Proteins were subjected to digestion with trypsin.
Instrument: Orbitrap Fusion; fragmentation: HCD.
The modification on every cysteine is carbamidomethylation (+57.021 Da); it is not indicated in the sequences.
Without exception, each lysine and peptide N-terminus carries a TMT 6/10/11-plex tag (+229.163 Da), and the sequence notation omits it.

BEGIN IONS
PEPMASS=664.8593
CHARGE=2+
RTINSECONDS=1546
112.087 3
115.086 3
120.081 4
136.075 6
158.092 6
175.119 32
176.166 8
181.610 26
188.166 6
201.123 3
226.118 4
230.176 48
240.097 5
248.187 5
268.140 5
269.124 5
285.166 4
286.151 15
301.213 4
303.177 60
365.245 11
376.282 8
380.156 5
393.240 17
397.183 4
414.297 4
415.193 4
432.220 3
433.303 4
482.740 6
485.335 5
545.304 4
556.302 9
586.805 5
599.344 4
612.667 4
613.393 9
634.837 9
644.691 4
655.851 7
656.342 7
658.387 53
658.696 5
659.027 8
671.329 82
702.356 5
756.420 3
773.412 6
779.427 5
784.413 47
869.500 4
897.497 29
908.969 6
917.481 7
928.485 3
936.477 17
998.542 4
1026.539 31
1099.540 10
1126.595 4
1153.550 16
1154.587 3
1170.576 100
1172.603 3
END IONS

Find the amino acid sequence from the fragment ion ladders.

For the precursor at m/z 664.8593 in charge state 2+, the neutral mass is 1327.704 Da.

The y series is read from the C-terminus and starts from water plus a proton (19.018):
y1 175.119: +156.101 = R
y2 303.177: +128.058 = Q
y3 432.220: +129.043 = E
y4 545.304: +113.084 = L/I
y5 658.387: +113.083 = L/I
y6 773.412: +115.025 = D
y7 936.477: +163.065 = Y
Last y ion to whole peptide (MH+): 392.23 = Y with the terminal +229.16

The b ions, taken from the N-terminus, build up from a proton (1.007):
b1 393.240: +392.233 = Y with the terminal +229.16
b2 556.302: +163.062 = Y
b3 671.329: +115.027 = D
b4 784.413: +113.084 = L/I
b5 897.497: +113.084 = L/I
b6 1026.539: +129.042 = E
b7 1154.587: +128.048 = Q
From the end of the b ladder to the whole peptide (MH+, less water): 156.11 = R

Matched peptide: YYDLLEQR. Calculated mass: 1327.698 Da. The steps do not tell L from I, so the letters chosen there are not shown by the ladders.

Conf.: firm
Annotated peaks: 112.087 = R-NH3 immonium | 136.075 = Y immonium | 158.092 = y1-NH3 | 175.119 = y1 | 285.166 = y2-H2O | 286.151 = y2-NH3 | 303.177 = y2 | 365.245 = a1 | 393.240 = b1 | 415.193 = y3-NH3 | 432.220 = y3 | 545.304 = y4 | 556.302 = b2 | 655.851 = precursor-H2O^2 | 656.342 = precursor-NH3^2 | 658.387 = y5 | 671.329 = b3 | 773.412 = y6 | 784.413 = b4 | 869.500 = a5 | 897.497 = b5 | 936.477 = y7 | 998.542 = a6 | 1026.539 = b6 | 1126.595 = a7 | 1154.587 = b7